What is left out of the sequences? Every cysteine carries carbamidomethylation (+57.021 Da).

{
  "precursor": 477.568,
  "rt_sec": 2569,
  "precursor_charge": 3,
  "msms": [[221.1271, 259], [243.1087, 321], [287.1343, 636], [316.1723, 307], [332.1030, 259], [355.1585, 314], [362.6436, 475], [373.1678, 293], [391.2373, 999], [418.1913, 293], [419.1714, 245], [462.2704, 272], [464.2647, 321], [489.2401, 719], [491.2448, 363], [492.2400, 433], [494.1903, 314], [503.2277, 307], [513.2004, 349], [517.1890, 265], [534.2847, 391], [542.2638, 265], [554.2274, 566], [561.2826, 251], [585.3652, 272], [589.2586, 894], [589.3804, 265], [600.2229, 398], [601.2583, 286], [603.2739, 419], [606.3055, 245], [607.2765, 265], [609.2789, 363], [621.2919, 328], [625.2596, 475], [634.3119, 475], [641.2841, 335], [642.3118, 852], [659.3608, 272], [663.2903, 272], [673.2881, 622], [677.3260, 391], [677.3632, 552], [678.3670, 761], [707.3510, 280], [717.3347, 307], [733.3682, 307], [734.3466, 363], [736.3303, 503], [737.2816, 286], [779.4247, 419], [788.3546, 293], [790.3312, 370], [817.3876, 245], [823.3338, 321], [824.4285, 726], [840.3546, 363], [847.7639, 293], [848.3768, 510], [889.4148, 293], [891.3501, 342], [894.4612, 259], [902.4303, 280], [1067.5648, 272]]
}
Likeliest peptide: FSEDKFTNAMIK
Estimated confidence: 98%
Lower-ranked matches: none found
PTMs: none
Molecular formula: C64H99N15O20S
Bond coverage: 6 of 11
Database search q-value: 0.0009
Neutral mass: 1429.682 Da
Peak labels:
| m/z | ion |
|---|---|
| 287.1343 | int(TNA) |
| 391.2373 | y3 |
| 462.2704 | y4 |
| 534.2847 | y9++ |
| 589.2586 | b5-H2O |
| 607.2765 | b5 |
| 642.3118 | y11++ |
| 659.3608 | y6-H2O |
| 677.3632 | y6 |
| 736.3303 | b6-H2O |
| 824.4285 | y7 |
| 1067.5648 | y9 |

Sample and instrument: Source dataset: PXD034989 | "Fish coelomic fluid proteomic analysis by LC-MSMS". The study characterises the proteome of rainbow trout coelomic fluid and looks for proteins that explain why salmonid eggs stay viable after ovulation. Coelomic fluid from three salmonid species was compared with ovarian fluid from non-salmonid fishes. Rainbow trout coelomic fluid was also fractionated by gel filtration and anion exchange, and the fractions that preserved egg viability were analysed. The enzyme used for digestion was trypsin. The instrument in this experiment was timsTOF Pro.